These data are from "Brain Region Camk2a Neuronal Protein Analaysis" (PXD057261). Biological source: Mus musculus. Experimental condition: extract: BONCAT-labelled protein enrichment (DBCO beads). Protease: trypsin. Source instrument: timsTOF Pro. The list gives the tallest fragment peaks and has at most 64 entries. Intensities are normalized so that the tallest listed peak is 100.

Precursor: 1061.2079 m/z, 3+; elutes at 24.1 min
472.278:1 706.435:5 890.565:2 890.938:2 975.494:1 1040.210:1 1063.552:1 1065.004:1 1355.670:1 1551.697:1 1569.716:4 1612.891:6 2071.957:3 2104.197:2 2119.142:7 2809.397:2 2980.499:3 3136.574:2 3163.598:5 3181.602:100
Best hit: TTGIVM[Oxidation]D[Dehydrated]SGDGVTHTVPIYEGYALPHAILR
Chance of being right: 10%
Other candidates: TTGIVM[Oxidation]DSGD[Dehydrated]GVTHTVPIYEGYALPHAILR (prob. 10%); TTGIVM[Oxidation]DSGDGVTHT[Dehydrated]VPIYEGYALPHAILR (prob. 5%); TTGIVM[Oxidation]DSGDGVT[Dehydrated]HTVPIYEGYALPHAILR (prob. 5%)
The doubt is over which residue is modified.
Ions assigned for the first candidate:
b(5)+ 472.278
y(6)+ 706.435
y(8)+ 890.565
b(21)++ 1065.004
b(26)++ 1355.670
b(16)-H2O+ 1551.697
b(16)+ 1569.716
y(14)+ 1612.891
b(20)+ 2071.957
y(26)+ 2809.397
precursor+ 3181.602